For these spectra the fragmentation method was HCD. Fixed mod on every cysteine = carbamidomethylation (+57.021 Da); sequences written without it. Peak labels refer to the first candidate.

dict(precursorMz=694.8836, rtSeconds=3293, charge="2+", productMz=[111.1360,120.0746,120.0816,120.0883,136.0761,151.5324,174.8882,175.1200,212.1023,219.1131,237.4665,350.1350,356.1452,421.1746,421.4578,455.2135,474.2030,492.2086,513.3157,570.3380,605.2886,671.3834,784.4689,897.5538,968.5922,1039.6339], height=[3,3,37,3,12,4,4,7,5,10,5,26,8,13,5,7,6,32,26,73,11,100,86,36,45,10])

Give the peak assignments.
y1 175.1200
y4 513.3157
y5 570.3380
y6 671.3834
y7 784.4689
y8 897.5538
y9 968.5922
y10 1039.6339
b3 350.1350
b4 421.1746
b5 492.2086
b6 605.2886
b5-H2O 474.2030
internal FA 219.1131
immonium F 120.0816

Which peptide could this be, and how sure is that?
SDFAALLTGPLQR (firm)